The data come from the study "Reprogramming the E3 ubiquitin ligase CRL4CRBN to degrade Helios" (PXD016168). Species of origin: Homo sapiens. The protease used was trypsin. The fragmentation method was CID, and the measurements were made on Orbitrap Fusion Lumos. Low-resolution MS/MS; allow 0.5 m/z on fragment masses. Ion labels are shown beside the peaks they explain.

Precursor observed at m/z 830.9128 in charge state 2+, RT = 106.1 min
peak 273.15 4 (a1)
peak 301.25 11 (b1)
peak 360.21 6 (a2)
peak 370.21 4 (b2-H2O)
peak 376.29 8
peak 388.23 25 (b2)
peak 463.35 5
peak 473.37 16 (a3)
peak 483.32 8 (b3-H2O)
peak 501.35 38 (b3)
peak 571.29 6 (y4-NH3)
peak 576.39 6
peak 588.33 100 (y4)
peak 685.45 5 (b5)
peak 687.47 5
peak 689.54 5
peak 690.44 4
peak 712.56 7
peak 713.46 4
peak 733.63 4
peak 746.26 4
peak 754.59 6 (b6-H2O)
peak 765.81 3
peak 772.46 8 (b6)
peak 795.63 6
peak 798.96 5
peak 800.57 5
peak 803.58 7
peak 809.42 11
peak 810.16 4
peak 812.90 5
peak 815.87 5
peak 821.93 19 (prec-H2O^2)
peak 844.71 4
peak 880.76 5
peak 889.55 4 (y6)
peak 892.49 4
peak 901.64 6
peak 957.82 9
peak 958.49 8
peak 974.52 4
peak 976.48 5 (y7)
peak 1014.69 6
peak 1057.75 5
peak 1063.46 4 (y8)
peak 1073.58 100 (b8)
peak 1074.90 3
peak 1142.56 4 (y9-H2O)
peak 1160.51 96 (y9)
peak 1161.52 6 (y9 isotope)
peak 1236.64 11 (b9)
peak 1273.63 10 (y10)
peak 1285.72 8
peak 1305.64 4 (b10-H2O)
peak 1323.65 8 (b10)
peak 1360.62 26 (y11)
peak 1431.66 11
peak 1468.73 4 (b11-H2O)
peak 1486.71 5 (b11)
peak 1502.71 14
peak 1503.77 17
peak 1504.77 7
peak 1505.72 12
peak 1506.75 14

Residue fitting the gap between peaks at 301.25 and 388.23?
Spacing 86.98 -> serine (S), residue mass 87.03.

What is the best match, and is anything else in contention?
[TMT6plex]-ASLPSSWDYSYR - secure, 99%

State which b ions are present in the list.
b1, b2, b3, b5, b6, b8, b9, b10 and b11.

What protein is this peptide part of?
Isoform 2 of Transketolase (TKT, P29401-2), residues 145 to 156.

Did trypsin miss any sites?
There are none.